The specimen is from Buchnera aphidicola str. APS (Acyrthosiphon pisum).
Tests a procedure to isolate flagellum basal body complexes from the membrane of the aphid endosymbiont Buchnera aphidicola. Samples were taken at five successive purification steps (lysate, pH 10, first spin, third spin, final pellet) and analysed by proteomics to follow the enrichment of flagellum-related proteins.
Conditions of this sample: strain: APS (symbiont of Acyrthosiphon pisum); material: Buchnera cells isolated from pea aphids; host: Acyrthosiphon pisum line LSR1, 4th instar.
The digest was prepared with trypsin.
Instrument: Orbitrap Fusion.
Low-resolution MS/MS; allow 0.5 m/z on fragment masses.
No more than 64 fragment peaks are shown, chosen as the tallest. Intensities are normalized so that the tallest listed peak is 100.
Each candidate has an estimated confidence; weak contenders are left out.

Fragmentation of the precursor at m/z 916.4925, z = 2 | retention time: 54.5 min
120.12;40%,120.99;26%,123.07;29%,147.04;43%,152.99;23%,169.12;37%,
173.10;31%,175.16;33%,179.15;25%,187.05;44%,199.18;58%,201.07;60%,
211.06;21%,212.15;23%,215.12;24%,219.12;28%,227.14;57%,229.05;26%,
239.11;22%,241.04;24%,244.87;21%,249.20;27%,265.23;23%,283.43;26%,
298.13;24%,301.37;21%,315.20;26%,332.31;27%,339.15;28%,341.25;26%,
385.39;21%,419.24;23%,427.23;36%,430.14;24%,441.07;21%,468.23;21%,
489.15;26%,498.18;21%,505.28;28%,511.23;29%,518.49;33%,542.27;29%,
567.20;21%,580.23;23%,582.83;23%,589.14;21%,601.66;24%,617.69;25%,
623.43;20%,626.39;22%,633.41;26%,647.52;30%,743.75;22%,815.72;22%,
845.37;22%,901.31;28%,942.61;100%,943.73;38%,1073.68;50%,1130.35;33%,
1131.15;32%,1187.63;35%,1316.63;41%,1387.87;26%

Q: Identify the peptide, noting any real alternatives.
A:
* LIAFAENMPIDVMLVR, confident

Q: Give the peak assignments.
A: 942.61 y8, 199.18 a2, 227.14 b2, 1073.68 y9, 1316.63 y11, 120.12 immonium F, 943.73 y8 M+1, 427.23 b4-H2O, 1187.63 y10, 175.16 y1, 518.49 y4, 1387.87 y12, 298.13 b3, 845.37 y7, 498.18 b5-H2O

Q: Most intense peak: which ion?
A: The peak at m/z 942.61 is assigned to y8, which represents the last 8 residues (PIDVMLVR), charge 1+.

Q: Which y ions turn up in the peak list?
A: y1, y4, y7, y8, y9, y10, y11 and y12.